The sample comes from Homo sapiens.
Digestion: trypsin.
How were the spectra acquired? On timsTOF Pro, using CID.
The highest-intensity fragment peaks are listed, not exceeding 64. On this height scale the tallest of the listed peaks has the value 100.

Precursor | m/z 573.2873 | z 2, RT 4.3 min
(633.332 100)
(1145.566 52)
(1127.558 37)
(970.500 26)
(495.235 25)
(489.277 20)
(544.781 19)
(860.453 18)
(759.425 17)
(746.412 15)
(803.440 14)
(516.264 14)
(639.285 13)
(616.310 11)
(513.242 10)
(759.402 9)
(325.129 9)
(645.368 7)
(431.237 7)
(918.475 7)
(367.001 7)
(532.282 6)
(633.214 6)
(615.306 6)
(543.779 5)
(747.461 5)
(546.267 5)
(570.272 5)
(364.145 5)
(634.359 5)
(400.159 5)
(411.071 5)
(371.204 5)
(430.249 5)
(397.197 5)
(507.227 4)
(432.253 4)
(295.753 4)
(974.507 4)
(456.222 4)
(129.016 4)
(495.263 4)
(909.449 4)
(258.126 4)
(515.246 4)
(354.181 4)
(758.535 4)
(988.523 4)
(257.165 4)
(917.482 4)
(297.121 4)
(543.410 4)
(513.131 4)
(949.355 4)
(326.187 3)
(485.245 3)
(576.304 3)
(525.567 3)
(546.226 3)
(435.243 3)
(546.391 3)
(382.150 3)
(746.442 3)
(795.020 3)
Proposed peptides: unidentified
Precursor neutral mass: 1144.560 Da